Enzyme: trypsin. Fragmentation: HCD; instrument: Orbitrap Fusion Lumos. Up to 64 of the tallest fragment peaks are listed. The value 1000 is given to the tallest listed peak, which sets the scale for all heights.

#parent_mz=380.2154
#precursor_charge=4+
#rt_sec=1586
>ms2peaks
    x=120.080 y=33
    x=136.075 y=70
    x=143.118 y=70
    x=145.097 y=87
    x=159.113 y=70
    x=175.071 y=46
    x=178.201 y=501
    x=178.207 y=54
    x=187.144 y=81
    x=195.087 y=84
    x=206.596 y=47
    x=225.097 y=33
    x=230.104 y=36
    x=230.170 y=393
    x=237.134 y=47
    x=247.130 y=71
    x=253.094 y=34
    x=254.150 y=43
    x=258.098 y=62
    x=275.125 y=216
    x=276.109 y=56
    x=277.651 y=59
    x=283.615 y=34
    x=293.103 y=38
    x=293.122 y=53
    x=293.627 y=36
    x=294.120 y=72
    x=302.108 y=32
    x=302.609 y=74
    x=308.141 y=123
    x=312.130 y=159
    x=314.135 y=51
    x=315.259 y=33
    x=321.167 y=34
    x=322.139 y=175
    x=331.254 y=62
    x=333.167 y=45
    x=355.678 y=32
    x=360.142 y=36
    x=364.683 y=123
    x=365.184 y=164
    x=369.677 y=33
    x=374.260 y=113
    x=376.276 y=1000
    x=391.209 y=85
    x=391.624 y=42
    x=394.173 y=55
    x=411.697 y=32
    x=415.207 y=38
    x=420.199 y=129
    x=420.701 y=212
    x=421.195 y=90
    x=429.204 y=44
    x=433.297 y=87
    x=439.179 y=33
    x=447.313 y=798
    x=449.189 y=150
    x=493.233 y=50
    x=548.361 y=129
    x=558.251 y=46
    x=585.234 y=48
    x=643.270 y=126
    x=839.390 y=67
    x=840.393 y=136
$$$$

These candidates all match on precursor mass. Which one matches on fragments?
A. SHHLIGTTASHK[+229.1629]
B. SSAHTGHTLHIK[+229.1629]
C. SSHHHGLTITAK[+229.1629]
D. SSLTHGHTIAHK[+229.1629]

Candidate C: SSHHHGLTITAK[+229.1629]. The matched b and y ions number 2 for A, 2 for B, 11 for C and 2 for D.

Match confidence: very high
Interpreted peaks: b2 175.071, int(HG) 195.087, b4^2 225.097, intact tag 230.170, int(HH-CO) 247.130, int(HH) 275.125, b5^2 293.627, b3-H2O 294.120, b3 312.130, b6^2 322.139, b7-H2O^2 369.677, y1 376.276, b8-H2O^2 420.199, a4 421.195, b8^2 429.204, y2 447.313, b4 449.189, y3 548.361, b6 643.270, b8-H2O 839.390